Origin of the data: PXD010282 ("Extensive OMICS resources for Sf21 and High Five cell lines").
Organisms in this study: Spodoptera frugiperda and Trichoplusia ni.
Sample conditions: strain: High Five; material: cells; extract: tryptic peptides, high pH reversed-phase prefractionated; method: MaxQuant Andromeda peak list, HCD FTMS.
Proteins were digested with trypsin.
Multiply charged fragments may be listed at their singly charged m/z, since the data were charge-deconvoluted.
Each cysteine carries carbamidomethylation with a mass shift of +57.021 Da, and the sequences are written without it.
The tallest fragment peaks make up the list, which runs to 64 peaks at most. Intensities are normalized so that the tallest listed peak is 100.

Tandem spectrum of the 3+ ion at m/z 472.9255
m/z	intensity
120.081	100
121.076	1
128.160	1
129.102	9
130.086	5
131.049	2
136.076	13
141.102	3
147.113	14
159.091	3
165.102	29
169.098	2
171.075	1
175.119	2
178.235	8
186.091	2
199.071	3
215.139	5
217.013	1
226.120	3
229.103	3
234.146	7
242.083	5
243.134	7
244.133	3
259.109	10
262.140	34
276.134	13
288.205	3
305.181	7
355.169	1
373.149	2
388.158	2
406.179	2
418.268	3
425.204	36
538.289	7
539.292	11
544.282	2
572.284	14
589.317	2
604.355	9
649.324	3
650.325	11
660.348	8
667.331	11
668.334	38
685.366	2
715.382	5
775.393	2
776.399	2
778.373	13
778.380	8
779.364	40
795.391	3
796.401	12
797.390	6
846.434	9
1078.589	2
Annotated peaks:
- 147.113: y1+
- 234.146: y2+
- 305.181: y3+
- 418.268: y4+
- 572.284: b5+
- 685.366: b6+
- 129.102: y1-H2O+
- 130.086: y1-NH3+
- 715.382: y6-NH3+
- 796.401: b7-NH3+
- 373.149: internal ADW
- 159.091: W immonium
Assignment: KADWALQWIASK (almost certain, 99%)
Mods: none
Calculated mass: 1415.7561 Da
Precursor error: -1.0 ppm
Bonds covered: 6 of 11
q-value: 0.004
Order not shown by the fragments: K1-A5, Q7-W8